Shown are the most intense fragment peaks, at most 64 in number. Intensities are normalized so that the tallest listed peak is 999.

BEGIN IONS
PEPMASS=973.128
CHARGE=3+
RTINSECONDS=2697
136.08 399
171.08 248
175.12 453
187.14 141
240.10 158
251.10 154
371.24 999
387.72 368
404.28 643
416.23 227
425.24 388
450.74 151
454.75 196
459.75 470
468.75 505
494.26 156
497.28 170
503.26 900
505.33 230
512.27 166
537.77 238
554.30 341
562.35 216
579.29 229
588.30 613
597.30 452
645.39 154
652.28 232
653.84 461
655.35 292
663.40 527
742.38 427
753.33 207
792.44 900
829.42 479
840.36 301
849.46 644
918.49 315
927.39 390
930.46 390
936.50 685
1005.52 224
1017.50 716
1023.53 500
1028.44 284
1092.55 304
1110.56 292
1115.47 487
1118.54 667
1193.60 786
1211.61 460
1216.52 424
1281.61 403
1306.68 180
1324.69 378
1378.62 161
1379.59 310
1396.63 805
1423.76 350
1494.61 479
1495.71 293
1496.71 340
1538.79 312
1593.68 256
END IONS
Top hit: [TMTpro]-VTGTEGSSSTLVDYTSTSSTGGS[Phospho]PVR - high, 99%
Calculated mass: 2916.3562 Da; Matched intensity: 75%; Cleavages seen: 22 of 25; Source protein: E3 ubiquitin-protein ligase RBBP6 (RBBP6, Q7Z6E9); Location: 1255-1280; Observed mass: 2916.362 Da; Stretches of unproven order: G21-S23, P24-V25
Annotated peaks: 371.24 -> y3; 792.44 -> b5; 1396.63 -> y14-H3PO4; 1193.60 -> b10-H2O; 1017.50 -> y11-H3PO4; 936.50 -> b7; 1118.54 -> y12-H3PO4; 849.46 -> b6; 404.28 -> b1; 663.40 -> b4; 1023.53 -> b8; 1115.47 -> y11; 829.42 -> y9-H3PO4; 1494.61 -> y14; 1211.61 -> b10; 175.12 -> y1; 742.38 -> y8-H3PO4; 1216.52 -> y12; 1281.61 -> y13-H3PO4; 136.08 -> Y immonium; 927.39 -> y9; 930.46 -> y10-H3PO4; 1324.69 -> b11; 1423.76 -> b12; 554.30 -> y6-H3PO4; 1496.71 -> y15-H3PO4 iso1; 918.49 -> b7-H2O; 1538.79 -> b13; 1379.59 -> y13; 1092.55 -> b9-H2O; 840.36 -> y8; 1495.71 -> y15-H3PO4; 1110.56 -> b9; 655.35 -> y7-H3PO4; 1028.44 -> y10; 1593.68 -> y15; 652.28 -> y6; 505.33 -> b2; 1005.52 -> b8-H2O; 562.35 -> b3; 753.33 -> y7; 1306.68 -> b11-H2O; 497.28 -> y5-H3PO4; 645.39 -> b4-H2O

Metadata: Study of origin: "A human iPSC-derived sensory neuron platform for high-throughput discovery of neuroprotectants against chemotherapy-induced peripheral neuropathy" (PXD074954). The sample derives from Homo sapiens. The sample: run type: fraction series; extract: Fe-NTA phosphopeptide enrichment; fraction: 14. Digestion enzyme: trypsin. Instrument and fragmentation method: Orbitrap Ascend, HCD.